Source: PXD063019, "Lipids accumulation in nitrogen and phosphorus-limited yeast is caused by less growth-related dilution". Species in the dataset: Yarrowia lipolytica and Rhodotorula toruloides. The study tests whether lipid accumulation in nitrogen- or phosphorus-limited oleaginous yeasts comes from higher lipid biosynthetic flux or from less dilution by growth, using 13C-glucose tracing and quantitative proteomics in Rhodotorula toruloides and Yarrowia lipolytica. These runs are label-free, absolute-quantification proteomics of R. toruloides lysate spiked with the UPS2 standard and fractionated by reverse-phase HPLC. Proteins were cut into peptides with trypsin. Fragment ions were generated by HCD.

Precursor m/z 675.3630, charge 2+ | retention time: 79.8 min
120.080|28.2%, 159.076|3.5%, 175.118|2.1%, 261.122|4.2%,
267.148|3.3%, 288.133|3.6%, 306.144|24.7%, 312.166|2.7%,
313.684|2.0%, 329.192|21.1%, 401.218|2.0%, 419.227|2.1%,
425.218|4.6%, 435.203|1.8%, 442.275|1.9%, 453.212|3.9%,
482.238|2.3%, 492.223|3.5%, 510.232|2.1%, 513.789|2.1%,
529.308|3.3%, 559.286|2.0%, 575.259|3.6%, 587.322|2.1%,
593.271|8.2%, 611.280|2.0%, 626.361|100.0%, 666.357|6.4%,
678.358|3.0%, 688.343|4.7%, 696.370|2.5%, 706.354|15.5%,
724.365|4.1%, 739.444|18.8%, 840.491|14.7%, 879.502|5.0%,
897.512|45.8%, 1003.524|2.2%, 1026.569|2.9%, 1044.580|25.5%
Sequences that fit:
#1 TGFFGTLPSLPGR (confidence 0.99)
Calculated mass: 1348.7139 Da
Mass error: -1.8 ppm
Cleavages seen: 10 of 12
Measured neutral mass: 1348.711 Da
Ion assignments: y6 = 626.361, y9 = 897.512, immonium F = 120.080, y10 = 1044.580, b3 = 306.144, y3 = 329.192, y7 = 739.444, b7-H2O = 706.354, y8 = 840.491, b6-H2O = 593.271, p-H2O 2+ = 666.357, y9-H2O = 879.502, a4 = 425.218, b7 = 724.365, b4 = 453.212, b3-H2O = 288.133, b5-H2O = 492.223, b2 = 159.076, y5 = 529.308, y10-H2O = 1026.569, y3-NH3 = 312.166, a7 = 696.370, a5 = 482.238, b10-H2O = 1003.524, y1 = 175.118, y10-H2O 2+ = 513.789, internal-FGTL = 419.227, b5 = 510.232, y11-H2O 2+ = 587.322, b6 = 611.280, y6 2+ = 313.684, y4 = 442.275, b4-H2O = 435.203